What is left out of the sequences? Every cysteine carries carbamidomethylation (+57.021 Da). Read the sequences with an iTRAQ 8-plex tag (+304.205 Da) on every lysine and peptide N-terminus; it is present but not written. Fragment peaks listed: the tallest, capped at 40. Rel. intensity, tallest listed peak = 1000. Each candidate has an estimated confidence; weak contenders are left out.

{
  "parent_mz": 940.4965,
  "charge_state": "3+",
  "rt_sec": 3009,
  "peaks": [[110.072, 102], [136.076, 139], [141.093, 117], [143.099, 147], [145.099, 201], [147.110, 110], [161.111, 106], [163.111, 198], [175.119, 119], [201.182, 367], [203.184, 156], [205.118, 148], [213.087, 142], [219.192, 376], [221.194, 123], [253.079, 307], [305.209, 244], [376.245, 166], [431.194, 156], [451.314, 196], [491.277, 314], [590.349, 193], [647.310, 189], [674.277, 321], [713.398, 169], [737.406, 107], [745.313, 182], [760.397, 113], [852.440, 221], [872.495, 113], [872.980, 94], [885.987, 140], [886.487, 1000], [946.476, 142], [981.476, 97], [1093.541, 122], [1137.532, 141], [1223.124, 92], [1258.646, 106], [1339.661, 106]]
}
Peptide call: ADVFDESSLAKPFADQDAVVS - 99%
Modified residues: only the fixed ones
Molecular formula: C111[13C]14H195N29[15N]2O42
Monoisotopic mass: 2818.4486 Da
Mass error: +6.7 ppm
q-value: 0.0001
Neutral mass: 2818.468 Da
Residues whose order the peaks leave open: S7-A10, P12-D17, V20-S21
Interpreted peaks:
205.118 → y(2)
376.245 → b(1)
491.277 → b(2)
590.349 → b(3)
737.406 → b(4)
852.440 → b(5)
981.476 → b(6)
1339.661 → b(10)
886.487 → b(11)^2+
1223.124 → b(17)^2+
1258.646 → b(18)^2+
1137.532 → b(8)-18
431.194 → int PFAD
674.277 → int PFADQD

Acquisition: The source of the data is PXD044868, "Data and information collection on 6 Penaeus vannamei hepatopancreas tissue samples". The sample comes from Penaeus vannamei. The sample: material: hepatopancreas; treatment: white spot syndrome virus infection; time: 12 h post infection. Digested with trypsin. Instrument: Q Exactive HF.